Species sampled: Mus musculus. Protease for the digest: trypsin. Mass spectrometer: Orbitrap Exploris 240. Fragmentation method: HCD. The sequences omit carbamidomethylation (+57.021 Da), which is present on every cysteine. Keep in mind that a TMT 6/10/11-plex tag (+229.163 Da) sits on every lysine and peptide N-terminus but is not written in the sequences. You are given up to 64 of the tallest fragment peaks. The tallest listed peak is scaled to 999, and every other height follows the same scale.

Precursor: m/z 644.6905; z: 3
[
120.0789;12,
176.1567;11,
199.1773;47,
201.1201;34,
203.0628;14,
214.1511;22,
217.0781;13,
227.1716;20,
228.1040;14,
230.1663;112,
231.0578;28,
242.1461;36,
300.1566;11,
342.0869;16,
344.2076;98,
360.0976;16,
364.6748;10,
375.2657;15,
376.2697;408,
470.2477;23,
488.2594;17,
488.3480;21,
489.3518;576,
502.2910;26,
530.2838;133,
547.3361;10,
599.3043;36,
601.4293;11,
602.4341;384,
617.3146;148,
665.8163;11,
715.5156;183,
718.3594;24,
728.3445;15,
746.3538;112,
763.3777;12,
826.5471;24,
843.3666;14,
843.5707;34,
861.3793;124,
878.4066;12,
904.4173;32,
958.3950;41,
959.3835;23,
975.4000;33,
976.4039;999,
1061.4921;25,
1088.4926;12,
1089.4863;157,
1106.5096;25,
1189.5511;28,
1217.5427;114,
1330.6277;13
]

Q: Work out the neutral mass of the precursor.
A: It comes to 1931.050 Da, via (m/z − 1.00728) × 3.

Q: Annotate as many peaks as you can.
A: 199.1773 is internal LL-CO, 203.0628 is internal DD-CO, 214.1511 is internal LQ-CO, 217.0781 is internal SE, 227.1716 is internal LL, 230.1663 is whole tag, 231.0578 is internal DD, 242.1461 is internal LQ, 342.0869 is internal EDD-H2O, 344.2076 is b1, 360.0976 is internal EDD, 376.2697 is y1, 489.3518 is y2, 502.2910 is a2, 530.2838 is b2, 599.3043 is b3-H2O, 602.4341 is y3, 617.3146 is b3, 715.5156 is y4, 718.3594 is a4, 728.3445 is b4-H2O, 746.3538 is b4, 826.5471 is y5-NH3, 843.3666 is b5-H2O, 843.5707 is y5, 861.3793 is b5, 958.3950 is b6-H2O, 959.3835 is b6-NH3, 976.4039 is b6, 1061.4921 is a7, 1089.4863 is b7, 1189.5511 is a8, 1217.5427 is b8, 1330.6277 is b9

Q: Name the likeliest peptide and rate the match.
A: NWSEDDLQLLIK, probability 0.99

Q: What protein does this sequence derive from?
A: DnaJ homolog subfamily C member 2 (Dnajc2, P54103), residues 453 to 464.

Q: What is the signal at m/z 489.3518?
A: You are looking at y2 at m/z 489.3518, which corresponds to the last 2 residues (IK), charge 1+.

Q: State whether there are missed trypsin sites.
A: None.